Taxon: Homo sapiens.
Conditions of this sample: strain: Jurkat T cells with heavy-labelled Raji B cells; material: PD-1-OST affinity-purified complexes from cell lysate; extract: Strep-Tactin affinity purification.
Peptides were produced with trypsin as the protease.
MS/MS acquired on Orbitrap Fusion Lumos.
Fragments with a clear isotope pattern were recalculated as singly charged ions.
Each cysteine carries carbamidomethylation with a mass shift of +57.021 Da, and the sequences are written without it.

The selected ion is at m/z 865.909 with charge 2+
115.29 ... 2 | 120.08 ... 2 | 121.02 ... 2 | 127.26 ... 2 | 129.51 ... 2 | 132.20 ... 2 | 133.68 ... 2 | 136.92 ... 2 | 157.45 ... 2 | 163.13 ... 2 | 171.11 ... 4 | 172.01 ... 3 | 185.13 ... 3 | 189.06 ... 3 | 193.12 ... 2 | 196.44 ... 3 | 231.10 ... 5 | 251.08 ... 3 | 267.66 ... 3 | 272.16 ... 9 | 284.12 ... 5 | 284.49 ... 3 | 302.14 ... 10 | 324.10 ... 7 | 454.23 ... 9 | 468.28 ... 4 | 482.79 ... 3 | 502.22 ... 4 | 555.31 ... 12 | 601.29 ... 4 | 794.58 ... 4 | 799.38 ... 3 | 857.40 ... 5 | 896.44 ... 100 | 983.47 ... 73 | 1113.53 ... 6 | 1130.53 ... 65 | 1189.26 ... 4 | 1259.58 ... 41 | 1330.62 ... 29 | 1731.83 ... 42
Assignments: [(120.08, "imm. F"), (171.11, "b2"), (185.13, "y1"), (231.10, "internal TE"), (272.16, "b3"), (284.12, "internal ATE-H2O"), (302.14, "internal ATE"), (454.23, "b5-H2O"), (468.28, "y4"), (555.31, "y5"), (601.29, "b6"), (799.38, "y7"), (857.40, "precursor-NH3^2+"), (896.44, "y8"), (983.47, "y9"), (1130.53, "y10"), (1259.58, "y11"), (1330.62, "y12")]
Peptide candidates:
  VATEAEFSPEDSPSVR(+10.01), 0.99
Mods: a heavy SILAC label on R16 | Monoisotopic mass: 1729.8034 Da | Intensity explained: 78% | Cleavages seen: 11 of 15 | From protein: Phosphoinositide 3-kinase adapter protein 1 (PIK3AP1, Q6ZUJ8) | Protein positions: 206-221 | Taxon: Homo sapiens | Precursor neutral mass: 1729.803 Da